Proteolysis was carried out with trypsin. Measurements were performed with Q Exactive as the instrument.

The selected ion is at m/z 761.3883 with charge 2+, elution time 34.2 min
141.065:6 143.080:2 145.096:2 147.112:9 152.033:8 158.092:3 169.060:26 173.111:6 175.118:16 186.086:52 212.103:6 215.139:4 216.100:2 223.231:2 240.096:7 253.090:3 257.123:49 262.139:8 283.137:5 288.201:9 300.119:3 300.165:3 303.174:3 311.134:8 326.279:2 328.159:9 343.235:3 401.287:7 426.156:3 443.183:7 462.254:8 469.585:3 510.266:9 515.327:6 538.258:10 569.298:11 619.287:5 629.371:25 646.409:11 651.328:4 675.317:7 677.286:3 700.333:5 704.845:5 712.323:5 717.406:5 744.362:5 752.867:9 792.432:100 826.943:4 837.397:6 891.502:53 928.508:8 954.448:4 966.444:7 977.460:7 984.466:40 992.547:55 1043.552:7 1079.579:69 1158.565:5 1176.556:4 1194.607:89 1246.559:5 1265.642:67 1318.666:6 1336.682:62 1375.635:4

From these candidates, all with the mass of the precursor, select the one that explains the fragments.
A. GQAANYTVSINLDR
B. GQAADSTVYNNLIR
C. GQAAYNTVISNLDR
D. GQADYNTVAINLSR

GQAADSTVYNNLIR (B). The b and y ion matches total 7 for A, 16 for B, 7 for C and 5 for D.

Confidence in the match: firm, 99%
Matched peaks: 175.118 (y(1)) | 288.201 (y(2)) | 401.287 (y(3)) | 515.327 (y(4)) | 629.371 (y(5)) | 792.432 (y(6)) | 891.502 (y(7)) | 992.547 (y(8)) | 1079.579 (y(9)) | 1194.607 (y(10)) | 1265.642 (y(11)) | 1336.682 (y(12)) | 186.086 (b(2)) | 257.123 (b(3)) | 328.159 (b(4)) | 443.183 (b(5)) | 1318.666 (y(12)-H2O) | 169.060 (b(2)-NH3) | 240.096 (b(3)-NH3) | 311.134 (b(4)-NH3) | 426.156 (b(5)-NH3) | 712.323 (b(8)-H2O) | 158.092 (a(2)) | 300.165 (a(4)) | 752.867 (parent-NH3^2) | 143.080 (internal AA)